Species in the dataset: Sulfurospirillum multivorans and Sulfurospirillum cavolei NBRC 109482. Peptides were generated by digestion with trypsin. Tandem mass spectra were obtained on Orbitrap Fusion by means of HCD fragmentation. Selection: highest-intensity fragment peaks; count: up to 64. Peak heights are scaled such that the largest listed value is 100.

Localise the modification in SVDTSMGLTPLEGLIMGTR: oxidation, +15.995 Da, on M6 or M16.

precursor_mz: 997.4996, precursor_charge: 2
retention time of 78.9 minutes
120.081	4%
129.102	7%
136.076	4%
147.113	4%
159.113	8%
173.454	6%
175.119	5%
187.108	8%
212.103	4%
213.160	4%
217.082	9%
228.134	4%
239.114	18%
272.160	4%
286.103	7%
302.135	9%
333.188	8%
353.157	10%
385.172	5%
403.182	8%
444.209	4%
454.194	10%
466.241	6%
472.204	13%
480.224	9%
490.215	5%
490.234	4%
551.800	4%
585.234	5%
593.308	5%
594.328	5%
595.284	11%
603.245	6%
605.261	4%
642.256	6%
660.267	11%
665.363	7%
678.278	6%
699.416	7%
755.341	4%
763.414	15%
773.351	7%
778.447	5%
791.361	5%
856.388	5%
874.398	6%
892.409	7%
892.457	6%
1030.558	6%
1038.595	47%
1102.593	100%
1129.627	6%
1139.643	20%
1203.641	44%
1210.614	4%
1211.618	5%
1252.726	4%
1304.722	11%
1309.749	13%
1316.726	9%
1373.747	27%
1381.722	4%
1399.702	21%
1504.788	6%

Modified at M16: SVDTSMGLTPLEGLIM[+15.9949]GTR. y10 at 1102.593, y11 at 1203.641 and y13 at 1373.747 can be explained by M16 but not by M6.

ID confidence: 0.99
Peak annotations: {"1102.593": "y10", "1038.595": "y10-CH4SO", "1203.641": "y11", "1373.747": "y13", "1139.643": "y11-CH4SO", "763.414": "y7", "472.204": "b5-H2O", "1309.749": "y13-CH4SO", "660.267": "b7-H2O", "217.082": "DT internal", "1316.726": "y12", "302.135": "b3", "480.224": "y4", "159.113": "a2", "187.108": "b2", "403.182": "b4", "333.188": "y3", "699.416": "y7-CH4SO", "773.351": "b8-H2O", "892.409": "b9", "1504.788": "y14", "603.245": "b6-H2O", "892.457": "y8", "874.398": "b9-H2O", "678.278": "b7", "791.361": "b8", "593.308": "y5", "175.119": "y1", "490.215": "b5", "385.172": "b4-H2O", "272.160": "GLT internal", "1252.726": "y12-CH4SO", "551.800": "y10(2+)"}